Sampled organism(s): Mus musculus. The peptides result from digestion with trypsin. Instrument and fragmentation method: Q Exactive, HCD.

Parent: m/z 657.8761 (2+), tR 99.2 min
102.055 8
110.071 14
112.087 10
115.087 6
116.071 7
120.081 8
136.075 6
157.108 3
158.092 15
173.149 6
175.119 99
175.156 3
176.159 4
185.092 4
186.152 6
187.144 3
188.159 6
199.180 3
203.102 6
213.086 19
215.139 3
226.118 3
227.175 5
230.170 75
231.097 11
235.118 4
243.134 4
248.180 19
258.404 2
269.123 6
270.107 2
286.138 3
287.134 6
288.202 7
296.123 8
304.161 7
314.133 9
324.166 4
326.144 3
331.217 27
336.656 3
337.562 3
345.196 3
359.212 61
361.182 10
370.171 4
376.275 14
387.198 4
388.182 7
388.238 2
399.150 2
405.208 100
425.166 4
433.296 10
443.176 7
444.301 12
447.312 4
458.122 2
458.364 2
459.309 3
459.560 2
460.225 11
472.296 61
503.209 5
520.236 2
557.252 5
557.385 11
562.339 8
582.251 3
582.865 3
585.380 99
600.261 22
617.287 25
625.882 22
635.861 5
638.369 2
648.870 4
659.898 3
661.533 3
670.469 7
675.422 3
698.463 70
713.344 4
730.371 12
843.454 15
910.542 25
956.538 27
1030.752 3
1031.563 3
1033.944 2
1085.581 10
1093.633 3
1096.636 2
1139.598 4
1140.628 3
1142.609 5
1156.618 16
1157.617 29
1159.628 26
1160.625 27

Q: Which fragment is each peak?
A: 102.055 is imm. E, 112.087 is imm. R-NH3, 157.108 is y(1)-H2O, 158.092 is y(1)-NH3, 175.119 is y(1), 185.092 is PD-CO internal, 199.180 is LL-CO internal, 203.102 is TE-CO internal, 213.086 is PD internal, 227.175 is LL internal, 230.170 is intact tag, 231.097 is TE internal, 287.134 is y(2)-NH3, 296.123 is PDT-H2O internal, 304.161 is y(2), 314.133 is PDT internal, 331.217 is a(1), 359.212 is b(1), 387.198 is y(3)-H2O, 388.182 is y(3)-NH3, 405.208 is y(3), 443.176 is PDTE internal, 444.301 is a(2), 472.296 is b(2), 503.209 is y(4)-NH3, 520.236 is y(4), 557.385 is a(3), 585.380 is b(3), 600.261 is y(5)-NH3, 617.287 is y(5), 648.870 is p-H2O^2, 670.469 is a(4), 698.463 is b(4), 713.344 is y(6)-NH3, 730.371 is y(6), 843.454 is y(7), 910.542 is b(6), 956.538 is y(8), 1140.628 is b(8)

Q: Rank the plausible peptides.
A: [TMT6plex]-ELLLPDTER
Estimated probability: 99%
Also possible: none

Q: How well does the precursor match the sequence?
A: Since the calculated m/z is 657.8770, the error works out to -1.3 ppm.

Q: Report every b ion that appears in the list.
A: b1, b2, b3, b4, b6 and b8.

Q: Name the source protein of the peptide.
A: Importin-4 (Ipo4, Q8VI75), residues 12 to 20.